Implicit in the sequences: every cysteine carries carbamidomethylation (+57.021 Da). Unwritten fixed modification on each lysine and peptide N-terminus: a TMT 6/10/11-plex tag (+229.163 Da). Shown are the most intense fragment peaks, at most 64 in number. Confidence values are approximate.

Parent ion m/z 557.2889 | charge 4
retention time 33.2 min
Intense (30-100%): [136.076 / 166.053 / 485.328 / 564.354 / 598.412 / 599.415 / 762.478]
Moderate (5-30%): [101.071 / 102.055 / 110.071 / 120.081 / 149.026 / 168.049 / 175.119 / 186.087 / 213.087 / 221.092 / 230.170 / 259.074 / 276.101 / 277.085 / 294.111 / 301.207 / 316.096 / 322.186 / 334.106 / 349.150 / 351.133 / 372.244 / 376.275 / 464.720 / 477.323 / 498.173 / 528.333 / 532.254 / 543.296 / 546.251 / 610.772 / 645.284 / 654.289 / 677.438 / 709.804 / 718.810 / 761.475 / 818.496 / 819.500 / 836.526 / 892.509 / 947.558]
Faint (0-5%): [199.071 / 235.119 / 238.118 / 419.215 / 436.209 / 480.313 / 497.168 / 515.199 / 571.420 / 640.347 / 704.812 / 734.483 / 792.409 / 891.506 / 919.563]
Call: IHCACGYESELLSTK (99%)
Modified residues: only the fixed ones | Elemental formula: C90[13C]8H158N22[15N]2O30S2 | Theoretical neutral mass: 2225.1226 Da | Intensity explained: 29% | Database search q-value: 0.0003 | Species: Oceanidesulfovibrio marinus | Precursor neutral mass: 2225.126 Da | Order taken from the database: I1-H2, A4-C5
Identified fragments:
immonium E: 102.06
immonium H: 110.07
immonium Y: 136.08
tag ion: 230.17
y1: 376.28
b5++: 436.21
b6++: 464.72
y2: 477.32
b2: 480.31
b7++: 546.25
y3: 564.35
b8++: 610.77
b3: 640.35
b9-H2O++: 645.28
b9++: 654.29
y4: 677.44
b10-H2O++: 709.80
b10++: 718.81
y6: 919.56

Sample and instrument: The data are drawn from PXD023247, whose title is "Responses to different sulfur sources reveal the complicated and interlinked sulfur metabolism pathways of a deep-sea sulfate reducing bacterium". The material is from Oceanidesulfovibrio marinus. A sulfate-reducing bacterium isolated from deep-sea cold seep sediment was grown in sulfate-reducing medium with different added sulfur sources (sulfate, thiosulfate, sulfite, sulfide) or incubated in situ at a cold seep versus the laboratory, and its proteome was compared by TMT-labelled quantitative proteomics. The runs are high-pH reverse-phase fractions of a pooled TMT-labelled peptide mixture. Conditions of this sample: run type: fraction series; strain: CS1; material: cells. The digestion used trypsin. Measured on Q Exactive Plus (HCD).